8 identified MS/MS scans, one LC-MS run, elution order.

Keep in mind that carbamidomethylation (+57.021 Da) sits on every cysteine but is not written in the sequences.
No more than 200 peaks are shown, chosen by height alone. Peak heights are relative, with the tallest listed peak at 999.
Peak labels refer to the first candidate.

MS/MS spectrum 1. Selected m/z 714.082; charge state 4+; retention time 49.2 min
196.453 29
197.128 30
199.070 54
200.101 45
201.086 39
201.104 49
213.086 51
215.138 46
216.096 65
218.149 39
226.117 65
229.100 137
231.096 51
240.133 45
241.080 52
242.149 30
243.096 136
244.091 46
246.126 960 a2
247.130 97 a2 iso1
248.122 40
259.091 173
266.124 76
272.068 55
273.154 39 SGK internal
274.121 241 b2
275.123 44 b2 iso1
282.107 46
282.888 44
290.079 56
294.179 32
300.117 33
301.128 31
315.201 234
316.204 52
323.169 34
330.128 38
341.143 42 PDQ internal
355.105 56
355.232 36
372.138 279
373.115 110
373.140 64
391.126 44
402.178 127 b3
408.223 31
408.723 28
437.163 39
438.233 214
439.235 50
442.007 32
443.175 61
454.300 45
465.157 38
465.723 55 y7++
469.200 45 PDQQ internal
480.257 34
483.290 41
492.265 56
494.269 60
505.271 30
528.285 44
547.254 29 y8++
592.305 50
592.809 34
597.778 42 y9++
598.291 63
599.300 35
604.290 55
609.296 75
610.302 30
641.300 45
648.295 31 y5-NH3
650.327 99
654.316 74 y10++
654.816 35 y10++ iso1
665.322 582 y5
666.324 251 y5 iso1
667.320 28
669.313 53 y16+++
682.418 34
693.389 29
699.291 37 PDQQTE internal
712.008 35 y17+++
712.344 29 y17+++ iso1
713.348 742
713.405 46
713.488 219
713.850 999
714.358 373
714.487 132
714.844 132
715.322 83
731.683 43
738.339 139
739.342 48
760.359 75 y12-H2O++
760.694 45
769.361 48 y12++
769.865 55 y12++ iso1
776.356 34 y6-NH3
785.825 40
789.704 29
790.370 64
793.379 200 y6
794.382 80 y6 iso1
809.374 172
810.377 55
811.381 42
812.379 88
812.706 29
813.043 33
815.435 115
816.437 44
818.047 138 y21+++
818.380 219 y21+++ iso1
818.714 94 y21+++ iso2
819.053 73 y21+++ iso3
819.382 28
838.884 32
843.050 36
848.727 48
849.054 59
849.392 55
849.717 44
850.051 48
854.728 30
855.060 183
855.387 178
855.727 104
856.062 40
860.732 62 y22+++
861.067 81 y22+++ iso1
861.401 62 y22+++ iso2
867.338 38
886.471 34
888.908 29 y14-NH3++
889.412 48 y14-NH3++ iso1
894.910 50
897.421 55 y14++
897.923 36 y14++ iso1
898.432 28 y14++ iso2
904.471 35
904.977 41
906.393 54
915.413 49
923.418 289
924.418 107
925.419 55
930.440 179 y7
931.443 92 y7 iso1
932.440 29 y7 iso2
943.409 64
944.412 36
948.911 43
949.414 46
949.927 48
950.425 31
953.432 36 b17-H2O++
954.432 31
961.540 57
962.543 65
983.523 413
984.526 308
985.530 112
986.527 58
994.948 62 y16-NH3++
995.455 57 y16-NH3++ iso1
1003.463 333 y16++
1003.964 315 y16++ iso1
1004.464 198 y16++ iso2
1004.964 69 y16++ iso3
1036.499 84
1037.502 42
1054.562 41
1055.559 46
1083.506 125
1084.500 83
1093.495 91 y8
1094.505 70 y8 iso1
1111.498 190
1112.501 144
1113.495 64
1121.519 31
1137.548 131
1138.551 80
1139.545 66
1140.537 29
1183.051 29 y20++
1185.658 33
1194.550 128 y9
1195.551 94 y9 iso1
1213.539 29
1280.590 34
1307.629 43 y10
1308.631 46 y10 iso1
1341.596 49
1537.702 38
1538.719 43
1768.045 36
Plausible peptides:
* CLQSSSGKPDQQTELTYHQPYTER 90%
Modifications: only the fixed ones | Calculated monoisotopic mass: 2852.3035 Da | Intensity explained: 34% | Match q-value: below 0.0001 | Precursor neutral mass: 2852.299 Da | Order not shown by the fragments: C1-L2, S5-G7, P9-D10, T13-E14, P20-R24

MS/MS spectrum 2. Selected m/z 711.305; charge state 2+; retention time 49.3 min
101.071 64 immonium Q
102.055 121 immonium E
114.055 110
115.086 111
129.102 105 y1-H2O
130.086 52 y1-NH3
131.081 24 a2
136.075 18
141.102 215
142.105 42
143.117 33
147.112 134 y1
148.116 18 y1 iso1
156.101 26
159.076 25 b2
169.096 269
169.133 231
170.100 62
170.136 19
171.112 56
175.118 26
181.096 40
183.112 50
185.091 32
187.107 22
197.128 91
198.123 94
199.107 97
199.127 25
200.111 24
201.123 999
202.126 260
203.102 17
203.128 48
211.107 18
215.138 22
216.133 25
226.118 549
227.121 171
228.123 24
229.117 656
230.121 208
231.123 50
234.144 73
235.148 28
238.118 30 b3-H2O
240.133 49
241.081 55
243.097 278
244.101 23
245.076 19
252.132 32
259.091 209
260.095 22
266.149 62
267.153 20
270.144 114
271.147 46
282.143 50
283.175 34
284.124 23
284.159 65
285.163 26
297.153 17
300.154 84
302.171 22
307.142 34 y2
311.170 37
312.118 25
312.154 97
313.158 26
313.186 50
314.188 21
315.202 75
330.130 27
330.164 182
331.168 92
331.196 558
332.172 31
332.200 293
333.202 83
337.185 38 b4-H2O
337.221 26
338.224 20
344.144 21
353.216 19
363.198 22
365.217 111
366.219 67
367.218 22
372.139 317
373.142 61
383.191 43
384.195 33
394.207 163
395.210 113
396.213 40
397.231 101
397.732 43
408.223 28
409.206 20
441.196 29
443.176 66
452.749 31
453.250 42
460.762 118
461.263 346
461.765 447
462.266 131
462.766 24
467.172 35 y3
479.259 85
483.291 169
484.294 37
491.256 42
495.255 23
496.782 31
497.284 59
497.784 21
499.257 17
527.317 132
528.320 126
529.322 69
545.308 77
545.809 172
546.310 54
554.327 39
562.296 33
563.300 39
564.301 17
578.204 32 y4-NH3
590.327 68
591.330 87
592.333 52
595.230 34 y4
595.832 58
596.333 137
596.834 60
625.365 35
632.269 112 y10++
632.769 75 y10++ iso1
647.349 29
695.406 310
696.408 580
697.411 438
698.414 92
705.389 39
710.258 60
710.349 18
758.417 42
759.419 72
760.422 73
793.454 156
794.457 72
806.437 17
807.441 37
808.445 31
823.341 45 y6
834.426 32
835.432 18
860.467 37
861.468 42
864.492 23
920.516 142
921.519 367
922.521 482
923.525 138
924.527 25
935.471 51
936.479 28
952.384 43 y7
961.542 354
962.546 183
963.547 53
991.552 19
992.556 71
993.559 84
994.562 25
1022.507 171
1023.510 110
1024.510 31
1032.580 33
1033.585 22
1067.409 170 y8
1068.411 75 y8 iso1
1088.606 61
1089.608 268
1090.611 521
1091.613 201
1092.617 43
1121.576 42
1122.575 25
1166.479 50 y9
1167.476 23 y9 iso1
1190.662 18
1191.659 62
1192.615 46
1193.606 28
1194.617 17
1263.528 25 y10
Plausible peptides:
* GTPVDELDQCCK 90%
Modifications: only the fixed ones | Calculated monoisotopic mass: 1420.5963 Da | Intensity explained: 7% | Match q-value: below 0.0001 | Precursor neutral mass: 1420.595 Da | Order not shown by the fragments: G1-T2, L7-D8
Likely also present: EVAVSTETLQTSR, 2+, precursor 710.87. Ions: y1 = 175.118, b2 = 229.117, b3 = 300.154, y3 = 363.198, y4 = 491.256, y6 = 705.389, y7 = 834.426, y8 = 935.471, y9 = 1022.507, y10 = 1121.576, y11 = 1192.615

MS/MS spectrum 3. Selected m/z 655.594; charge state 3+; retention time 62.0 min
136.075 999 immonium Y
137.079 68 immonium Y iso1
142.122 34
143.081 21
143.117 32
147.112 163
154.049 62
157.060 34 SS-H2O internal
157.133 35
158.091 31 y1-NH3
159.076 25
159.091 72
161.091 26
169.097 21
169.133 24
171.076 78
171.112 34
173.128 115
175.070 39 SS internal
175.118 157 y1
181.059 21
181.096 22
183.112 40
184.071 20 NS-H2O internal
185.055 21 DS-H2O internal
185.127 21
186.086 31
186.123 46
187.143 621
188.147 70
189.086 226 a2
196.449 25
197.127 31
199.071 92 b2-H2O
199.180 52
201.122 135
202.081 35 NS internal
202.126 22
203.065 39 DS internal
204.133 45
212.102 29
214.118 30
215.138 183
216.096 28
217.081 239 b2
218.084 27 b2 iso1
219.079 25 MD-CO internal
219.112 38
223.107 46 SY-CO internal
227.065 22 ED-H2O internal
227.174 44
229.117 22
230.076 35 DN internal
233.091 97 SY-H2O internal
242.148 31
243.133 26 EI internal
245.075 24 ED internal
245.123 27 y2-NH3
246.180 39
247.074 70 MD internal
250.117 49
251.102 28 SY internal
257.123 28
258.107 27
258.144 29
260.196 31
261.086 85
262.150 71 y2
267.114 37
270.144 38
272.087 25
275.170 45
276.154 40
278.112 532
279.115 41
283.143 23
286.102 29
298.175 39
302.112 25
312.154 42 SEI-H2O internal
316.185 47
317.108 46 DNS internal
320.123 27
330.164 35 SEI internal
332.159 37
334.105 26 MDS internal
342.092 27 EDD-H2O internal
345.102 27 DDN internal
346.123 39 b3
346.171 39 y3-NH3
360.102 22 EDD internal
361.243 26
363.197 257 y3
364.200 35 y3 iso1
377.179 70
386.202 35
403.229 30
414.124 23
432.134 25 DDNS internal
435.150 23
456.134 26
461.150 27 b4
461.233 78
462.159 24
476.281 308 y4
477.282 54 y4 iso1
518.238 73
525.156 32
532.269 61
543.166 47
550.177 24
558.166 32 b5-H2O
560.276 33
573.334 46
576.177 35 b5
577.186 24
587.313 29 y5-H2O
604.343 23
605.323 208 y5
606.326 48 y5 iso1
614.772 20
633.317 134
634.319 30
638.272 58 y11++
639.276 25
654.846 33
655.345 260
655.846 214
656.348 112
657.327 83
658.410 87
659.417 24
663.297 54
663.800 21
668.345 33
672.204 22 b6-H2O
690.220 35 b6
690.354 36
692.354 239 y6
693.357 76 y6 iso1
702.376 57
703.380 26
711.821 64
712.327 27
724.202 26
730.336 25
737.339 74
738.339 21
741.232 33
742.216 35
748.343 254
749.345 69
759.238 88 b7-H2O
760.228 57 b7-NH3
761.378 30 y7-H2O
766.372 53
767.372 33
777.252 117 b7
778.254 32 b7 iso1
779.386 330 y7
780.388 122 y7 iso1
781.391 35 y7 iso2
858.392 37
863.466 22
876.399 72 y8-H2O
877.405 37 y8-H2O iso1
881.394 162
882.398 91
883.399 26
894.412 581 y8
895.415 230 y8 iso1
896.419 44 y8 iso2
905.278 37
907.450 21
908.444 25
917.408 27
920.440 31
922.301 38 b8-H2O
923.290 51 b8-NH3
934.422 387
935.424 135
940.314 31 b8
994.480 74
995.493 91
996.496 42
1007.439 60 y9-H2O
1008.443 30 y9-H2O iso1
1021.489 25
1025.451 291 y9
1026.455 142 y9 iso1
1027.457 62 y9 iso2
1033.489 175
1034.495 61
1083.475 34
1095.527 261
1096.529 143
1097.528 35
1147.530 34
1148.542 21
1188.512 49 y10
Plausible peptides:
* SEEDDNSYMDSSEITSR 99%
Modifications: none | Calculated monoisotopic mass: 1963.7589 Da | Intensity explained: 45% | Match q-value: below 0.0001 | Precursor neutral mass: 1963.760 Da | Order not shown by the fragments: S1-E2
Likely also present: TITLDNNYEVK, 2+, precursor 655.33. Ions: y1 = 147.112, b2 = 215.138, y2 = 246.180, b3 = 316.185, y6 = 766.372, y7 = 881.394, y8 = 994.480, y9 = 1095.527

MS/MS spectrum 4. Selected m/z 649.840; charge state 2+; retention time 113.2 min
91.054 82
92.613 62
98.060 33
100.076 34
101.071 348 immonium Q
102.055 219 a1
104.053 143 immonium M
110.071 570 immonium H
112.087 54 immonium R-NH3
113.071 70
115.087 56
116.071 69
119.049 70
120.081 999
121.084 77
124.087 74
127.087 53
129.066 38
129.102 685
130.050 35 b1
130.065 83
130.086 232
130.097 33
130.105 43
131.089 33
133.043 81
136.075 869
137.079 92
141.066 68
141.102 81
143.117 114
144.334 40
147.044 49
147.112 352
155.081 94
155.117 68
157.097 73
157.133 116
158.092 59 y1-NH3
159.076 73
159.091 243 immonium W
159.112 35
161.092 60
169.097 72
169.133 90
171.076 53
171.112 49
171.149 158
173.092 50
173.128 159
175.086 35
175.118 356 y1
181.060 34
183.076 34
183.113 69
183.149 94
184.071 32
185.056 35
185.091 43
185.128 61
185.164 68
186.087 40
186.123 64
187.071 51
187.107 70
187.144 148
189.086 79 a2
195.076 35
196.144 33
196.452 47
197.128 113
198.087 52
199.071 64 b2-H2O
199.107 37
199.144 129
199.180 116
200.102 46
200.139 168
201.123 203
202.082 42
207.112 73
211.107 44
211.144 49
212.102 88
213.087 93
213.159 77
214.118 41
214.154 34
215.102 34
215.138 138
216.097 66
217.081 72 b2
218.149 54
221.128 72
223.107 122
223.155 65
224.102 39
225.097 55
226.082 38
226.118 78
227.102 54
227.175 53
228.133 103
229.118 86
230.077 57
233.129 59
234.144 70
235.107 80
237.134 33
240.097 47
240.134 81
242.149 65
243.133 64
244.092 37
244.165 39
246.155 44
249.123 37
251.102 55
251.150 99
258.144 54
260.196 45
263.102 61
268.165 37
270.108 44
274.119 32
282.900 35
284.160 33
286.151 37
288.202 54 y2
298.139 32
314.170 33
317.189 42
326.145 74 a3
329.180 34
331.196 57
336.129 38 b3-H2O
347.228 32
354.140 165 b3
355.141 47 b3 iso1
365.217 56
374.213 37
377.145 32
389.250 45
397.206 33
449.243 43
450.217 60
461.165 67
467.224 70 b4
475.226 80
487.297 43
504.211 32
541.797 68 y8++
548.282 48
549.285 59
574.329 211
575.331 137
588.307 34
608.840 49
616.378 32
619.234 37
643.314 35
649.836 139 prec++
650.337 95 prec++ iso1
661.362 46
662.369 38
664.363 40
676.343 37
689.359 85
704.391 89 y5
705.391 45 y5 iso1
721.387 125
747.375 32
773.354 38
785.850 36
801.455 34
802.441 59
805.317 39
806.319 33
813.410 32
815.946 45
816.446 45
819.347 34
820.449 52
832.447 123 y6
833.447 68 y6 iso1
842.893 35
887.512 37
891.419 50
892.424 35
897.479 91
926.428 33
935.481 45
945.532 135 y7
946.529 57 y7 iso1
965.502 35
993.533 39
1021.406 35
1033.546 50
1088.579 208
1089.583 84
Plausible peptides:
* (+42.01)-SSHLQWMVIR 99%
Modifications: acetylation on the N-terminus | Calculated monoisotopic mass: 1297.6601 Da | Intensity explained: 21% | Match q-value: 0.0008 | Precursor neutral mass: 1297.665 Da | Order not shown by the fragments: W6-V8
Likely also present: TSIDAYDNFDNISLAQR, 3+, precursor 648.31. Ions: y3 = 374.213, y4 = 487.297, y5 = 574.329, y7 = 801.455

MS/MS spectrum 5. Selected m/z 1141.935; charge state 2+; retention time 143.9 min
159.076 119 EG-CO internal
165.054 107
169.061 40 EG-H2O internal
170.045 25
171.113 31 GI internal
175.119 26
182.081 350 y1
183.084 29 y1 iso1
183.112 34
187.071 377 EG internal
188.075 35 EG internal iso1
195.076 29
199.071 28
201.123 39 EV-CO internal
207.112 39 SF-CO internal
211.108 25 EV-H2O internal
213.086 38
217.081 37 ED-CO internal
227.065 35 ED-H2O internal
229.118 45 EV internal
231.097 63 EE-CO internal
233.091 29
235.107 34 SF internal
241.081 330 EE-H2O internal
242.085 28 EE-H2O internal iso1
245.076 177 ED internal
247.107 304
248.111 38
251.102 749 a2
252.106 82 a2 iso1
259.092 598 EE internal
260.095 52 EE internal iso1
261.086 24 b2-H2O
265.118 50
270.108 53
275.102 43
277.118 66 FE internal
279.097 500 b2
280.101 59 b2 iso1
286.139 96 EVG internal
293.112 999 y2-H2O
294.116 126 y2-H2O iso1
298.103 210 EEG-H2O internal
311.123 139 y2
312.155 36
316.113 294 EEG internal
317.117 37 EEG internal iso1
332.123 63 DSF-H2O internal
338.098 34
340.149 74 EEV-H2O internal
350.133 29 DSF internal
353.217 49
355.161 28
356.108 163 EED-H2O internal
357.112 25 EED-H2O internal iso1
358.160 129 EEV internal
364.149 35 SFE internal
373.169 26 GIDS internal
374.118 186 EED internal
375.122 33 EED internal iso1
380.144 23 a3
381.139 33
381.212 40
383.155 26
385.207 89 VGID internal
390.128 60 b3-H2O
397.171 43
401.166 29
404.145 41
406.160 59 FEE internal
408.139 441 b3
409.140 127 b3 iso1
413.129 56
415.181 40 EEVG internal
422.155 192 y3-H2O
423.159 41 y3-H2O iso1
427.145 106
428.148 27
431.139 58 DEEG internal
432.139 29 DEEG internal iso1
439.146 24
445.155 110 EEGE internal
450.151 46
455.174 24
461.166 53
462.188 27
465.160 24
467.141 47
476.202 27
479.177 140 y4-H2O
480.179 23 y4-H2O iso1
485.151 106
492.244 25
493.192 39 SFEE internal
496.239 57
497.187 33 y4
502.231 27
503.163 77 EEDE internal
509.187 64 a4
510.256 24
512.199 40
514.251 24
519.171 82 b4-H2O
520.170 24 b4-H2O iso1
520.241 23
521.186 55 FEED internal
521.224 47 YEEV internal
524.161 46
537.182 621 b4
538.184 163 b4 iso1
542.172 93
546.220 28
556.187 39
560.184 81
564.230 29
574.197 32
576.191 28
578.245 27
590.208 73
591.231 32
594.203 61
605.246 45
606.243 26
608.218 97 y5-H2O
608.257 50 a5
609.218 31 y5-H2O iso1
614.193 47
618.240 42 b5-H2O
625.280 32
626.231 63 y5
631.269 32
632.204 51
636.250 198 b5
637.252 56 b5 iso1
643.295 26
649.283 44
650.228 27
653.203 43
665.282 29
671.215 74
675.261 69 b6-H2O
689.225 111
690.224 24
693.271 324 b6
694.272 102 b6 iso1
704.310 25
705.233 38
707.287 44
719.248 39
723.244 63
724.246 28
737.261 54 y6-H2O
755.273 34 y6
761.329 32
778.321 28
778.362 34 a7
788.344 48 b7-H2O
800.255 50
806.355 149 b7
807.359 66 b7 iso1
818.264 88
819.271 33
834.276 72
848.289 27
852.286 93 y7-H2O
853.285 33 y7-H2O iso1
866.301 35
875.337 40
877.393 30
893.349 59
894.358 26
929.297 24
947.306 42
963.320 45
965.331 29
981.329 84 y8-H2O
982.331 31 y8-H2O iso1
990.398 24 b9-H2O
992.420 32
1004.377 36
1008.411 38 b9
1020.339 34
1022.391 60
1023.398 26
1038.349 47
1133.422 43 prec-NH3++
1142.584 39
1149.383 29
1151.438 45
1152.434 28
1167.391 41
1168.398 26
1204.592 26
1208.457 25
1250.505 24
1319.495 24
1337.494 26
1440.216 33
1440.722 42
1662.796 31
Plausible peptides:
* DYEEVGIDSFEEDEEGEEY 99%
Modifications: none | Calculated monoisotopic mass: 2281.8546 Da | Intensity explained: 70% | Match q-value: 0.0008 | Precursor neutral mass: 2281.855 Da | Order not shown by the fragments: D1-Y2, D8-S9, F10-D13, G16-E17

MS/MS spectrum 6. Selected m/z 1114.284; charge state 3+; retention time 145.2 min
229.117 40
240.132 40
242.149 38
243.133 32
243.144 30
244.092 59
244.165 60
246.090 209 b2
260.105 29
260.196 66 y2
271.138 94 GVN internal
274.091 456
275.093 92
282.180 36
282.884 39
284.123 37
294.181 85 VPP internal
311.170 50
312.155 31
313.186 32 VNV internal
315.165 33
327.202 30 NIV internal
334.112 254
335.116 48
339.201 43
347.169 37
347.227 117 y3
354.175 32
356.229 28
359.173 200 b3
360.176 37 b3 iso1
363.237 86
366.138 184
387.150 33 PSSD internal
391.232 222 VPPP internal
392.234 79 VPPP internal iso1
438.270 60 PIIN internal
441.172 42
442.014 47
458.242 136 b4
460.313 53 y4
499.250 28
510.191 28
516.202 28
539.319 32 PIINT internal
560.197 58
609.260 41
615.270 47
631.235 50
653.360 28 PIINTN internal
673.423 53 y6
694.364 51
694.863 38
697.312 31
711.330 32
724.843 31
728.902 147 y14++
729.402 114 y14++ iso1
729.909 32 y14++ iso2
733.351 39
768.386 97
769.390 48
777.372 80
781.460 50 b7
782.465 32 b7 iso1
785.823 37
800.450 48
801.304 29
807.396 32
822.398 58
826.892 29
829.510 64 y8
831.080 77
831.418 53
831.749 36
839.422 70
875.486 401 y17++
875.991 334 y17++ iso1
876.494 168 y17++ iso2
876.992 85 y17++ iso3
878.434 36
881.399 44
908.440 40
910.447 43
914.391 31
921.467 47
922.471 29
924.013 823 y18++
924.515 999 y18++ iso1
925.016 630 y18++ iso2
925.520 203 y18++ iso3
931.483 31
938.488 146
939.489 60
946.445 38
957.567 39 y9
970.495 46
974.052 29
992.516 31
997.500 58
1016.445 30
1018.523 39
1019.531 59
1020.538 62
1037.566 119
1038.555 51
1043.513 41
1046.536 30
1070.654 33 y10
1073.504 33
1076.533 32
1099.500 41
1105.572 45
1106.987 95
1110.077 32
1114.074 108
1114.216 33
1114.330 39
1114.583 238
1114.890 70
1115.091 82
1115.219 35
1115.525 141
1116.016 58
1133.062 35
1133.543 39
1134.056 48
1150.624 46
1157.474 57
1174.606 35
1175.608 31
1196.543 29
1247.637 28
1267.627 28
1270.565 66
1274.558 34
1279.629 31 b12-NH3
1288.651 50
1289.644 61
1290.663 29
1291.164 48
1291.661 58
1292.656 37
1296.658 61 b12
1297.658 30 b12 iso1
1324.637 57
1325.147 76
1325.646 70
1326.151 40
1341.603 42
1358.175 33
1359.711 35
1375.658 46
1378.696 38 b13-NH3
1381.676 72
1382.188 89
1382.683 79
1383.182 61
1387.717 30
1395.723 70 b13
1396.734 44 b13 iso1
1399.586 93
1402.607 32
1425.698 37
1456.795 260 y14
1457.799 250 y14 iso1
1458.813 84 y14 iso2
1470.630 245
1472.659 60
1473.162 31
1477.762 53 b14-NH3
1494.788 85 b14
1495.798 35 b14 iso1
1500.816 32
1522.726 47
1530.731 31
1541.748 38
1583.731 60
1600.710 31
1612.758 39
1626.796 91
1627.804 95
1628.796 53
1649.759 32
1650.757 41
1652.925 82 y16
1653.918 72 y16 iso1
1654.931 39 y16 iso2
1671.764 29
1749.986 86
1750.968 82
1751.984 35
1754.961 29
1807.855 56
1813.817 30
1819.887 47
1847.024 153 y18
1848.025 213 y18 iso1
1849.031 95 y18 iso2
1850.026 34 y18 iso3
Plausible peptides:
* MNIVPIINTNDAVVPPPVPSSDLQGVNVISIK 90%
Modifications: none | Calculated monoisotopic mass: 3339.8112 Da | Intensity explained: 47% | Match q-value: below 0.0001 | Precursor neutral mass: 3339.830 Da | Order not shown by the fragments: M1-N2, P5-I7, N8-A12, P17-V18, P19-D22, G25-V26, N27-V28, I31-K32

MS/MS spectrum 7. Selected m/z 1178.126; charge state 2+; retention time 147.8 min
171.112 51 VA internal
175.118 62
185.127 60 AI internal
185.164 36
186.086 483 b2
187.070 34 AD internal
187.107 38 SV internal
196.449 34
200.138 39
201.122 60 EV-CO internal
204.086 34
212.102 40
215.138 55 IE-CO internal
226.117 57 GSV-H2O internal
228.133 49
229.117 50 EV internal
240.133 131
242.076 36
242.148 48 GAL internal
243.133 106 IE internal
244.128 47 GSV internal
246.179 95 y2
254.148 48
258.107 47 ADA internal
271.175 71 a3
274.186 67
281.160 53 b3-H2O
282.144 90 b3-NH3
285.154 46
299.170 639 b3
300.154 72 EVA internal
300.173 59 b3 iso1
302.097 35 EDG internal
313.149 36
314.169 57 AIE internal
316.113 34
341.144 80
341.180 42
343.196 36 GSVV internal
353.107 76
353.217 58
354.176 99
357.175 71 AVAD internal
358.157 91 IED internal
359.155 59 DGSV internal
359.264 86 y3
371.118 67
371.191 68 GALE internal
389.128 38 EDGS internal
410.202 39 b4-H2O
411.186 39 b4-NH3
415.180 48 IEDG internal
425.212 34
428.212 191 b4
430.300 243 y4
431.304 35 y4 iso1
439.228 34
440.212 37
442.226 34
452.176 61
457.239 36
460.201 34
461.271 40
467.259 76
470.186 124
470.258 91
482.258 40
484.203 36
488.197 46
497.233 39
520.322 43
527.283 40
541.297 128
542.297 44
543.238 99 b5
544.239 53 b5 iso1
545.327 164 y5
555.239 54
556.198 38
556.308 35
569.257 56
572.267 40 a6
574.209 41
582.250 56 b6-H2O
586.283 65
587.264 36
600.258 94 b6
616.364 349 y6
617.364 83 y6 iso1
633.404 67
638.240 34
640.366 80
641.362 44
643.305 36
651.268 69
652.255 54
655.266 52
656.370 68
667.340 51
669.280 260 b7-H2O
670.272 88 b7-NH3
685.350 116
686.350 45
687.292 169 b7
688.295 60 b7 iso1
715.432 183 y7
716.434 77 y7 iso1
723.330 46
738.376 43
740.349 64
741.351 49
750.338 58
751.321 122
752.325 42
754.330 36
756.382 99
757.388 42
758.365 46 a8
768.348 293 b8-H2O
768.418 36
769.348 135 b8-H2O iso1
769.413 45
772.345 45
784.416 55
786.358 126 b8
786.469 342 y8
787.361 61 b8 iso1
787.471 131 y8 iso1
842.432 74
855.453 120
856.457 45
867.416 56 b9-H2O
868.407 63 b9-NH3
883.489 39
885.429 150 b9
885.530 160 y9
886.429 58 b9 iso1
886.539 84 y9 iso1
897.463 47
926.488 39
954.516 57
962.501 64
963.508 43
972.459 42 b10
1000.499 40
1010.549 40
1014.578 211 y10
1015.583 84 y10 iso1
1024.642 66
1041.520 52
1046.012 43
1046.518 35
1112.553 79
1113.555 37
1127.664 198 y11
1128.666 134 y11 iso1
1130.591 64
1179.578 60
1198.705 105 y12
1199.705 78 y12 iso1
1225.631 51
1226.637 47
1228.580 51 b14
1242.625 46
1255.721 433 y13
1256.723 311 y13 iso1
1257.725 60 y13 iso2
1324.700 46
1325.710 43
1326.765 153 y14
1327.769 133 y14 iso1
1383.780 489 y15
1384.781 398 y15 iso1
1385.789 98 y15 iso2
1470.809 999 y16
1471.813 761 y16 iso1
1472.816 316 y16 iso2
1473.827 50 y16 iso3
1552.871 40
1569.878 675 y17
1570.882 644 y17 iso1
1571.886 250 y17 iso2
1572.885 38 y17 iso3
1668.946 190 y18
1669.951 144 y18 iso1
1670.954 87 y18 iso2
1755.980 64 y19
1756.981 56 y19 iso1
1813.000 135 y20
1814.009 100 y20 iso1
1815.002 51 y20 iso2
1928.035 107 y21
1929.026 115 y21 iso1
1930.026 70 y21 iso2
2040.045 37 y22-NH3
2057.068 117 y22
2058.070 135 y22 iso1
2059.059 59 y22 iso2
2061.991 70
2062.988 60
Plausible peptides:
* NAIEDGSVVSGAGALEVAVADALVK 99%
Modifications: none | Calculated monoisotopic mass: 2354.2329 Da | Intensity explained: 74% | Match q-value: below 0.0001 | Precursor neutral mass: 2354.237 Da | Order not shown by the fragments: N1-A2, V24-K25

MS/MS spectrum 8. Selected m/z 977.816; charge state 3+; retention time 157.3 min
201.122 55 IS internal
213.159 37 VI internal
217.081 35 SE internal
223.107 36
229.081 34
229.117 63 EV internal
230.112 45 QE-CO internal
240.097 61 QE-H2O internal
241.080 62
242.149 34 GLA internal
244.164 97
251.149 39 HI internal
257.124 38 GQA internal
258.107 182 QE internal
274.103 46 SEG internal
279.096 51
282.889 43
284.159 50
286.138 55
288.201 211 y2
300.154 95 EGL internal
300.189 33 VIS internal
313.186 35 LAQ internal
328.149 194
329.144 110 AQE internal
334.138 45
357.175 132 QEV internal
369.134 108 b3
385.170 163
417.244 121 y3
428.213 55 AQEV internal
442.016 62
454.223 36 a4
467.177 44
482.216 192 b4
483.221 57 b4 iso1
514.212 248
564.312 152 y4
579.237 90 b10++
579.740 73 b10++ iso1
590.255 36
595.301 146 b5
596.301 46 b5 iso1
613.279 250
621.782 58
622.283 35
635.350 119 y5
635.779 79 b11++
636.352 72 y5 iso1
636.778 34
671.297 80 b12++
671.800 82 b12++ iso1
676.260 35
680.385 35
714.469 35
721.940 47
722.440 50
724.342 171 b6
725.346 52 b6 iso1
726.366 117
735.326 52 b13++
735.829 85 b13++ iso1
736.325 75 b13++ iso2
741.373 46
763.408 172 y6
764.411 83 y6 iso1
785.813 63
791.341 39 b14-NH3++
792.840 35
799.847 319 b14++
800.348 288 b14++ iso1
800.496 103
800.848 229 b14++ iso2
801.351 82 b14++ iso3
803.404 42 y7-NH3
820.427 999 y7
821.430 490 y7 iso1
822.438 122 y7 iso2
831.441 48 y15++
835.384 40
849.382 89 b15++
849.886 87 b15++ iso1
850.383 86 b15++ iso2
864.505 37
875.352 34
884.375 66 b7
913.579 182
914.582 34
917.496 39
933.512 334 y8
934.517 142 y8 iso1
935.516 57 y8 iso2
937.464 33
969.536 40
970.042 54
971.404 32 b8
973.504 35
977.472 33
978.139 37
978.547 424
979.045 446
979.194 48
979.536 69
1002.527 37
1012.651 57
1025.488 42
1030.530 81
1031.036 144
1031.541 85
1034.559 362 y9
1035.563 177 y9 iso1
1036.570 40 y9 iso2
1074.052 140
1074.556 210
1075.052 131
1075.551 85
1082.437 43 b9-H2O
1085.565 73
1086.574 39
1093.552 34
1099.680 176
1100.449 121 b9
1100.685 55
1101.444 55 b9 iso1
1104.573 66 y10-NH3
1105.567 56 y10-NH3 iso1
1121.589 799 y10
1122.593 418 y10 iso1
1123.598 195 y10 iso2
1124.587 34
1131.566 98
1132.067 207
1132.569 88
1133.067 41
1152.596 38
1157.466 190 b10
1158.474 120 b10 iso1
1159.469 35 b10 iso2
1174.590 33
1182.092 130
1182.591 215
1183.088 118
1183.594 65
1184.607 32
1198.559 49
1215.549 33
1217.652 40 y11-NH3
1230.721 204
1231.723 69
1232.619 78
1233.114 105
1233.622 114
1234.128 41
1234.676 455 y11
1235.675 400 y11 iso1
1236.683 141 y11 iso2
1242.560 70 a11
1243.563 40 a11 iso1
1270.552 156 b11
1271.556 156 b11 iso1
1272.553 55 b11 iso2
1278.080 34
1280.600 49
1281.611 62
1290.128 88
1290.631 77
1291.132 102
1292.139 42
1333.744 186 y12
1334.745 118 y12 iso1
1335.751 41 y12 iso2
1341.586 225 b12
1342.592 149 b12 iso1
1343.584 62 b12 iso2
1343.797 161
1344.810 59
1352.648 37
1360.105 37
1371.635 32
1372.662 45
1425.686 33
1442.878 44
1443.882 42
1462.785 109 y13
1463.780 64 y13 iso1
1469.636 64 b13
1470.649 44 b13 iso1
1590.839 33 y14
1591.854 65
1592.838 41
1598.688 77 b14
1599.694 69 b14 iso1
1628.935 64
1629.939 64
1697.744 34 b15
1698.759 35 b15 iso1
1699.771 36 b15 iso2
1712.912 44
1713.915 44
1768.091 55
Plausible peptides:
* ACHILECSEGLAQEVISTIGQAFELR 99%
Modifications: only the fixed ones | Calculated monoisotopic mass: 2930.4266 Da | Intensity explained: 60% | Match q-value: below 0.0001 | Precursor neutral mass: 2930.426 Da | Order not shown by the fragments: A1-H3, L25-R26

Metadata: The sample under study is from Sparus aurata. Conditions of this sample: material: skin mucus; treatment: hypoxia. Proteins were cut into peptides with trypsin. MS/MS acquired on Q Exactive.